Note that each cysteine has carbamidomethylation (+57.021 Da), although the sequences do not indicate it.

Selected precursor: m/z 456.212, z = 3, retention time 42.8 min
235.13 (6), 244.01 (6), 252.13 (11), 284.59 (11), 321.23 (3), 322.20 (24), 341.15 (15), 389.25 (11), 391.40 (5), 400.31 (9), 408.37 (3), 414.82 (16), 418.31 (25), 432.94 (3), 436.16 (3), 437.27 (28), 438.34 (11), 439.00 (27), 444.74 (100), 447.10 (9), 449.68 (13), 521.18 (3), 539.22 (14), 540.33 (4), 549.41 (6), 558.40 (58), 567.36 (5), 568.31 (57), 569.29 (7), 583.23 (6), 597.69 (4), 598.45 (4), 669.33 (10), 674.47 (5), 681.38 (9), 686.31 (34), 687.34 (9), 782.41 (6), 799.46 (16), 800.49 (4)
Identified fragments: 322.20 is y2 +HR[+10.0083]; 437.27 is y3 +D; 568.31 is y4 +M; 284.59 is y4^2; 681.38 is y5 +L; 341.15 is y5^2; 414.82 is y6^2 +F; 558.40 is y9^2 +GTE; 418.31 is y10^3 +H; 252.13 is b2 +NH; 539.22 is b5 +GTE; 686.31 is b6 +F; 799.46 is b7 +L; 400.31 is b7^2; 549.41 is y9-H2O^2; 235.13 is b2-NH3; 669.33 is b6-NH3; 782.41 is b7-NH3; 391.40 is b7-H2O^2; 438.34 is y3 isotope; 540.33 is b5 isotope; 569.29 is y4 isotope; 687.34 is b6 isotope; 800.49 is b7 isotope
Plausible peptides:
  NHGTEFLMDHR[+10.0083] (confident)
Molecular formula: C51[13C]6H85N15[15N]4O18S; Theoretical neutral mass: 1365.6123 Da; Share of listed intensity explained: 66%; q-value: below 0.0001; Source protein: Asparagine--tRNA ligase (asnS, A6QH05); Species: Staphylococcus aureus; Order taken from the database: G3-E5, H10-R11

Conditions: The sample was prepared from Staphylococcus aureus subsp. aureus str. Newman. Enzymatic digestion was performed using trypsin. Ion dissociation was performed by CID. Low-resolution MS/MS; allow 0.5 m/z on fragment masses.